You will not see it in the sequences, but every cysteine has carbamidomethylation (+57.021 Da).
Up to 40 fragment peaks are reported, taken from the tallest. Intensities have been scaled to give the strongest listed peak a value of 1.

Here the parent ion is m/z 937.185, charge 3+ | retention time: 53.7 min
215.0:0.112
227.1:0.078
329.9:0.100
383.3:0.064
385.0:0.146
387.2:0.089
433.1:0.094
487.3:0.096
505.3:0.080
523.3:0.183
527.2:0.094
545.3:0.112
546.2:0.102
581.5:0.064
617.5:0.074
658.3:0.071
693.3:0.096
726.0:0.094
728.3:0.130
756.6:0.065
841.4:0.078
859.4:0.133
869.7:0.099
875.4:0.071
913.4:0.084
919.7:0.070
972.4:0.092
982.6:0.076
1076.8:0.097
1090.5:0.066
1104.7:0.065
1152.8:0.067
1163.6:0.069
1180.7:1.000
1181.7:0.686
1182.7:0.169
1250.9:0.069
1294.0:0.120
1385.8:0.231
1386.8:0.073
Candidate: ELCAALPGMFPESIIPTLLQAAVLVR, 0.90
Calculated monoisotopic mass: 2808.5282 Da
Explained intensity: 60%
Bonds covered: 9 of 25
Residues whose order the peaks leave open: E1-A5, P7-F10, P11-I14, P16-T17, Q20-V23, L24-R26
Peak labels: 387.2 y3, 756.6 y7, 869.7 y8, 982.6 y9, 1180.7 y11, 1294.0 y12, 1076.8 y20^2, 545.3 b5, 658.3 b6, 329.9 b6^2, 1090.5 b10, 527.2 b5-H2O, 1385.8 b13-H2O, 693.3 b13-H2O^2, 215.0 a2, 1181.7 y11+i, 1386.8 b13-H2O+i

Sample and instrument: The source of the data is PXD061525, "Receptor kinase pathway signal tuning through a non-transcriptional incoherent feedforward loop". Species of origin: Arabidopsis thaliana. The study asks how CLE45 peptide signalling through the receptor kinase BAM3 regulates its downstream effector MAKR5 in Arabidopsis vascular development. MAKR5-GFP was immunoprecipitated from wild-type or bam3-2 backgrounds after mock or CLE45 treatment in three experiments (roots, seedlings, VISUAL-assay cotyledons). Interactors and MAKR5 phosphorylation were analysed by LC-MS/MS. Recorded for this sample: treatment: CLE45 peptide; material: roots; dose: 20 nM; time: 3 h treatment; extract: anti-GFP immunoprecipitate, gel lane 15-250 kDa. Proteolytic enzyme: trypsin. Instrument: Orbitrap Fusion. Low-resolution MS/MS; allow 0.5 m/z on fragment masses.